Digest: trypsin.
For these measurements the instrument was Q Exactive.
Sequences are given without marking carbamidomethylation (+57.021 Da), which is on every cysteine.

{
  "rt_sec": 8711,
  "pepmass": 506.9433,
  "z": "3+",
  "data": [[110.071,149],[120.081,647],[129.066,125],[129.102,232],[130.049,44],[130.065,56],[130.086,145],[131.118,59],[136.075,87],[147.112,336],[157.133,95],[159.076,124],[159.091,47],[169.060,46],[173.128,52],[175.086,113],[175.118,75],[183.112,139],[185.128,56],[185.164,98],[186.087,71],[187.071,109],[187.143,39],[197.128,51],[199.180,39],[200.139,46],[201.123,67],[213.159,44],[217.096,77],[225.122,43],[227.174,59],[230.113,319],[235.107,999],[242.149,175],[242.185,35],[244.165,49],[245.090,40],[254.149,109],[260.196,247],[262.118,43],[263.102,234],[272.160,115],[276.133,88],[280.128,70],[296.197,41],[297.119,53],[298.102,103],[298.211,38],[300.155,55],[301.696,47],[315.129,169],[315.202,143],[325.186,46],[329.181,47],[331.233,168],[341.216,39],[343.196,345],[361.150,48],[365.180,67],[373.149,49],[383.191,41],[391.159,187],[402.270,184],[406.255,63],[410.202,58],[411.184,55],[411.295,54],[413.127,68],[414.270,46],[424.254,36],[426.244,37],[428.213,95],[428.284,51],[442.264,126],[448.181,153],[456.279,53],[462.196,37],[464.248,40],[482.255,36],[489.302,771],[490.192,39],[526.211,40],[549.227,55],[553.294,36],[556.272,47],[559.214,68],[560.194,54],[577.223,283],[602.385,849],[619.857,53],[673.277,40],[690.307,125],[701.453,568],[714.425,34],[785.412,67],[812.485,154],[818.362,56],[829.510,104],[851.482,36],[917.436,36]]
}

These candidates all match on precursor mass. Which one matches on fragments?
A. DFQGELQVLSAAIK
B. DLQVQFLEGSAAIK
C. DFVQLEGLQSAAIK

Choice A, DFQGELQVLSAAIK. Match counts for b and y ions: 16 for A, 5 for B and 6 for C.

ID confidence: 99%
Ions assigned: imm. F 120.081, y1-H2O+ 129.102, y1-NH3+ 130.086, y1+ 147.112, int AI-CO 157.133, int SA 159.076, int GE-H2O 169.060, int LS-CO 173.128, int LS-H2O 183.112, int AI 185.128, int VL-CO 185.164, int QG 186.087, int GE 187.071, int LS 201.123, int VL 213.159, int SAA 230.113, a2+ 235.107, int LQ 242.149, y2-H2O+ 242.185, b2-H2O+ 245.090, int LSA-H2O 254.149, y2+ 260.196, b2+ 263.102, int LSA 272.160, int FQ 276.133, int QGE-H2O 297.119, int GEL 300.155, y6++ 301.696, int QGE 315.129, y3+ 331.233, int LQV 341.216, int LSAA 343.196, b3-H2O+ 373.149, b3+ 391.159, y4+ 402.270, y8-H2O++ 406.255, int QGEL 428.213, b4+ 448.181, int FQGE 462.196, y5+ 489.302, a5+ 549.227, b5-H2O+ 559.214, b5-NH3+ 560.194, b5+ 577.223, y6+ 602.385, y12-H2O++ 619.857, b6-NH3+ 673.277, b6+ 690.307, y7+ 701.453, y8-NH3+ 812.485, b7+ 818.362, y8+ 829.510, b8+ 917.436